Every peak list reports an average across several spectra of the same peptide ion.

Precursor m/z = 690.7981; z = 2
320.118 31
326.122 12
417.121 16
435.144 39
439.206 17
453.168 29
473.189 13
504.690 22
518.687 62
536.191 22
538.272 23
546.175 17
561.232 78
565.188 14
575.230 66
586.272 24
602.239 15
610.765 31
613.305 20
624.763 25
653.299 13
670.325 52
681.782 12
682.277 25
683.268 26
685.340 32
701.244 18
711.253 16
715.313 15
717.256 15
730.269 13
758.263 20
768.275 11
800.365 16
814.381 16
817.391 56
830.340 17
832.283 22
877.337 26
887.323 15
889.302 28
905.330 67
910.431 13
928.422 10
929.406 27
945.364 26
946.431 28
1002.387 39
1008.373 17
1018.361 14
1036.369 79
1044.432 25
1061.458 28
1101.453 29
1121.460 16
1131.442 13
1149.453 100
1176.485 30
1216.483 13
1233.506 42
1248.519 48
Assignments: b10 at 1149.453, b9 at 1036.369, b8 at 905.330, b10(2+) at 575.230, b9(2+) at 518.687, y7 at 817.391, y6 at 670.325, b11 at 1248.519, y11 at 1233.506, b4 at 435.144, b3 at 320.118, y10 at 1176.485, b8(2+) at 453.168, y9 at 1061.458, y8 at 946.431, y8-NH3 at 929.406, a6 at 683.268, a8 at 877.337, y9-NH3 at 1044.432, b11(2+) at 624.763, p-NH3(2+) at 682.277, y5 at 613.305, a9 at 1008.373, int. GHML at 439.206, b5-H2O at 546.175, y7-NH3 at 800.365, a10 at 1121.460, b6 at 711.253, int. GDDE at 417.121, b8-H2O at 887.323, b9-H2O at 1018.361, y11-NH3 at 1216.483, int. FGHM at 473.189, y6-NH3 at 653.299, b10-H2O at 1131.442, int. GHM at 326.122, p-H2O(2+) at 681.782, b7 at 768.275, y8-H2O at 928.422
Best match: FGDDEFGHMLVN (99%)
Mods: none; Molecular formula: C61H85N15O20S; Monoisotopic mass: 1379.5816 Da; Cleavages seen: 11 of 11; Source protein: Fructokinase-2 (FRK2, Q6XZ78); Location: 72-83; Species: Zea mays; Residues whose order the peaks leave open: none

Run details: The sample comes from Zea mays. Fragmentation was done with CID.